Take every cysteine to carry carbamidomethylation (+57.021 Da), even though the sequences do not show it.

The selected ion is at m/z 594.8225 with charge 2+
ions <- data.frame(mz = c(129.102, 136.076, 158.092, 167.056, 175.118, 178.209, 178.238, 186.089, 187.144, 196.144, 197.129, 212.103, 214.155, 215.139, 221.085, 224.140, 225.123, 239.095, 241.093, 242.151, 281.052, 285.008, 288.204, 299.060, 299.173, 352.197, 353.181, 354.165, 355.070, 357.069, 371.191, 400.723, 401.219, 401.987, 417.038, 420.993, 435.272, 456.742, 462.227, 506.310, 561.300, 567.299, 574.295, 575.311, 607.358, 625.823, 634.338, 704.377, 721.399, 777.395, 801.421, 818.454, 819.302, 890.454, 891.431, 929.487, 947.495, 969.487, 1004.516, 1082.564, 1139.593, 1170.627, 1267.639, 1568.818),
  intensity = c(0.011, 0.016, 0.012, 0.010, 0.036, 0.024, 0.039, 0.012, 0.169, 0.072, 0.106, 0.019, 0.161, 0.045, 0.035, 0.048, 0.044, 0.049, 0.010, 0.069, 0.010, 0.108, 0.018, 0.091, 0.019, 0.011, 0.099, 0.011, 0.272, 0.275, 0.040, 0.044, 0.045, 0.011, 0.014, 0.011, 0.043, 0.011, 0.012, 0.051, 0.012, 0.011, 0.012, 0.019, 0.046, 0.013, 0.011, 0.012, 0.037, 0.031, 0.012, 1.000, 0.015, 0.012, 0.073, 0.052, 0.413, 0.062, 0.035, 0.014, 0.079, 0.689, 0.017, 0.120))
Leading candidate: QIEPNTAFLR
Certainty: secure, 99%
Modified residues: none | Chemical formula: C53H85N15O16 | Theoretical neutral mass: 1187.6299 Da | Precursor error: +0.5 ppm | Intensity explained: 47% | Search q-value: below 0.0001 | Observed mass: 1187.630 Da | Order taken from the database: Q1-I2
Peak labels:
mz,ion
158.092,y1-NH3
175.118,y1
212.103,int PN
214.155,a2
224.140,b2-H2O
225.123,b2-NH3
242.151,b2
288.204,y2
352.197,y6-H2O^2
353.181,b3-H2O
354.165,b3-NH3
371.191,b3
400.723,y7-H2O^2
401.219,y7-NH3^2
435.272,y3
506.310,y4
607.358,y5
704.377,y6-NH3
721.399,y6
801.421,y7-NH3
818.454,y7
929.487,y8-H2O
947.495,y8

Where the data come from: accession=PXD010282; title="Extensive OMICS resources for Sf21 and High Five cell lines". The study covers Spodoptera frugiperda and Trichoplusia ni. Experimental condition: strain: High Five; material: cells; extract: tryptic peptides, high pH reversed-phase prefractionated; method: MaxQuant Andromeda peak list, HCD FTMS. Digested with trypsin. The software merged each recognised isotope cluster into one peak at charge 1.